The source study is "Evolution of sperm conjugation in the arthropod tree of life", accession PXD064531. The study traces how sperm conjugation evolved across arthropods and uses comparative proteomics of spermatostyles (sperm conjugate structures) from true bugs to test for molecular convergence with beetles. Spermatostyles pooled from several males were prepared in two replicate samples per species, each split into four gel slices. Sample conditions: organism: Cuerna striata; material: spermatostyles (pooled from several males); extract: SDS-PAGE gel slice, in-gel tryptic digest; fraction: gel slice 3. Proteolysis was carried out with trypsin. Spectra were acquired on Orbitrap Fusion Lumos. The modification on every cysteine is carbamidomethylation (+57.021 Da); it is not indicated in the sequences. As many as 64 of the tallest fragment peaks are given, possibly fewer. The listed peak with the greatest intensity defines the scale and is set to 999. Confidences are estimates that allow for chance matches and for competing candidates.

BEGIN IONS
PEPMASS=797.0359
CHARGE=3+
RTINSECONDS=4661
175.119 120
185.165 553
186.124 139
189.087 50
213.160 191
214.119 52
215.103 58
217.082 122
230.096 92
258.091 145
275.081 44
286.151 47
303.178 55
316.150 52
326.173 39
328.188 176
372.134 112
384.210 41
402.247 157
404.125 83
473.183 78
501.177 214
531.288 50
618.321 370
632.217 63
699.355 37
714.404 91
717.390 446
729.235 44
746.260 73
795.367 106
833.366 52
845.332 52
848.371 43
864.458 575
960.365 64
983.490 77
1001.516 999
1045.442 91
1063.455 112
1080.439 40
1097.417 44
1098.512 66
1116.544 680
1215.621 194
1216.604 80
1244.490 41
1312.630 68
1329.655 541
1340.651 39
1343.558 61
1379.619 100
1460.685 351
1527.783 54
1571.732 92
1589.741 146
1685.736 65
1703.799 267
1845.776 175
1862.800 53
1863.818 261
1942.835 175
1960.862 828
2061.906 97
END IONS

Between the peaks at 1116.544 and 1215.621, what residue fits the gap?
The two peaks differ by 99.077; this matches valine (V), residue mass 99.068.

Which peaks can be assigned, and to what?
y1	175.119
y2	303.178
y3	402.247
y4	531.288
y5	618.321
y6	717.390
y7	864.458
y8	1001.516
y9	1116.544
y10	1215.621
y11	1329.655
y12	1460.685
y13	1589.741
y13++	795.367
y15	1863.818
y16	1960.862
y17	2061.906
b2	213.160
b3	328.188
y2-NH3	286.151
y11-NH3	1312.630
y13-H2O	1571.732
a2	185.165
internal NV-CO	186.124
internal DT-CO	189.087
internal NV	214.119
internal VD	215.103
internal DT	217.082
internal PC-CO	230.096
internal PC	258.091
internal CN	275.081
internal VDT	316.150
internal PCN	372.134
internal CNE	404.125
internal TPCN	473.183
internal PCNE	501.177
internal PCNEM	632.217
internal PCNEMN	746.260

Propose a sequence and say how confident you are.
* IVDTPCNEMNVDHFVSEVQR - very strong

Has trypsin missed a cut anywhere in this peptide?
It has none.

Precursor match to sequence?
Using the theoretical m/z of 797.0352, one obtains an error of +0.9 ppm.